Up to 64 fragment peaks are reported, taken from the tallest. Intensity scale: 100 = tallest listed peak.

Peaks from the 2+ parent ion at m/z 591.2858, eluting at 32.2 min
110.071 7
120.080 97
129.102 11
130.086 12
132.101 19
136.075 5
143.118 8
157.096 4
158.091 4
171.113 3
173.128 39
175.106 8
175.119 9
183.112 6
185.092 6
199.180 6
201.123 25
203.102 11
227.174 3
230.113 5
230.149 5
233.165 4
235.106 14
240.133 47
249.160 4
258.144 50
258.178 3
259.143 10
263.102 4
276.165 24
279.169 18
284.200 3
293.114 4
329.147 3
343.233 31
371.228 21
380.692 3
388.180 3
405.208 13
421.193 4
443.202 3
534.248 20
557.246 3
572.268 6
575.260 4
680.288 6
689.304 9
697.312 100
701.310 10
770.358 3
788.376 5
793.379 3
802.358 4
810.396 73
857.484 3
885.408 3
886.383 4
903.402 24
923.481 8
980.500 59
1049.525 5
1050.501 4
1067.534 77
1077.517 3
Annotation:
- 120.080: imm(F)
- 132.101: y1+
- 175.106: a2+
- 185.092: b2-H2O+
- 203.102: b2+
- 279.169: y2+
- 443.202: b8-H2O++
- 575.260: b5+
- 689.304: b6+
- 770.358: b7-H2O+
- 788.376: b7+
- 886.383: b8-NH3+
- 903.402: b8+
Best match: TTEKDNVDFI
Estimated confidence: almost certain, 99%
Molecular formula: C51H80N12O20; Matched intensity: 21%; Bonds covered: 6 of 9; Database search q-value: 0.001; Measured neutral mass: 1180.557 Da; Stretches of unproven order: E3-D5
Likely co-fragmented peptide: ISGLIYEETR, charge 2, m/z 590.81; its peaks: y1+ 175.119, b2+ 201.123, b3+ 258.144, y2+ 276.165, b4+ 371.228, y3+ 405.208, y4+ 534.248, y5+ 697.312, y6+ 810.396, y7+ 923.481, y8+ 980.500, y9+ 1067.534

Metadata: Proteins were digested with trypsin. Instrument used: Orbitrap Exploris 480. Fragmentation used: HCD.